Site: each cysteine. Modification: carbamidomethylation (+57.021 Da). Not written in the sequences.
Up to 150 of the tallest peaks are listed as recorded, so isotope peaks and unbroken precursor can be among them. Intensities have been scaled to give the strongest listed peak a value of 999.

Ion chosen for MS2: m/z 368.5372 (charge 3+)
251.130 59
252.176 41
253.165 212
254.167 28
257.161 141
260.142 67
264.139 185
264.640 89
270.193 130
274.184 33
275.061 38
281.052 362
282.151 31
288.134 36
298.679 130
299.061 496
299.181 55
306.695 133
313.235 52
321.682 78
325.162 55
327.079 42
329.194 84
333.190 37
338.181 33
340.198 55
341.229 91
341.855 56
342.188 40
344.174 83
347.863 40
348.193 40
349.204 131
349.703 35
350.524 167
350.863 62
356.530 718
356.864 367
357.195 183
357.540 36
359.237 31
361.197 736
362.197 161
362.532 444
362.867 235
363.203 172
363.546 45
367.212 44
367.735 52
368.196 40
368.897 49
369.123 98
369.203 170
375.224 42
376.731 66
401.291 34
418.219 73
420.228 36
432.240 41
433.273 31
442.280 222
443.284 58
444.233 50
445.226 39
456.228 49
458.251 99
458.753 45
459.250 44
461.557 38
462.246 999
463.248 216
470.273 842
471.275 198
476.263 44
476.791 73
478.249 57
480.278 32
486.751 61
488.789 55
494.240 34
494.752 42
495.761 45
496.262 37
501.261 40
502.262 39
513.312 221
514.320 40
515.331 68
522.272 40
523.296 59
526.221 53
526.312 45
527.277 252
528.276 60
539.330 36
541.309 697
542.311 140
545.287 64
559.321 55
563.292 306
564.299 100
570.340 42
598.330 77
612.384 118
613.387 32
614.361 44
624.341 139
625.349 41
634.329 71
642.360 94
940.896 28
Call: LRAEATTWR, 99%
Mods: none | Formula: C48H78N16O14 | Monoisotopic mass: 1102.5883 Da | Backbone bonds with an ion: 7 of 8 | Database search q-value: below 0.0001 | Organism: Myxococcus xanthus | Observed mass: 1102.590 Da
Interpreted peaks:
  253.17 b2-NH3
  254.17 b2-NH3 13C
  260.14 TW-CO internal
  270.19 b2
  282.15 y4++
  288.13 TW internal
  313.24 a3
  321.68 b6++
  341.23 b3
  344.17 y2-NH3
  361.20 y2
  362.20 y2 13C
  362.53 parent-H2O+++
  362.87 parent-H2O+++ 13C
  363.20 parent-H2O+++ 13C2
  442.28 a4
  443.28 a4 13C
  444.23 y3-H2O
  445.23 y3-NH3
  462.25 y3
  463.25 y3 13C
  470.27 b4
  471.28 b4 13C
  486.75 y8-H2O++
  495.76 y8++
  496.26 y8++ 13C
  513.31 a5
  514.32 a5 13C
  523.30 b5-H2O
  541.31 b5
  542.31 b5 13C
  545.29 y4-H2O
  563.29 y4
  564.30 y4 13C
  614.36 a6
  624.34 b6-H2O
  625.35 b6-H2O 13C
  634.33 y5
  642.36 b6

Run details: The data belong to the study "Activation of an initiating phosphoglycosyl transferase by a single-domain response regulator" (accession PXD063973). Source organism: Myxococcus xanthus DK 1622. Recorded for this sample: strain: DK1622 background; material: cells. enzyme=trypsin. The instrument in this experiment was Orbitrap Exploris 480; ions were fragmented by HCD.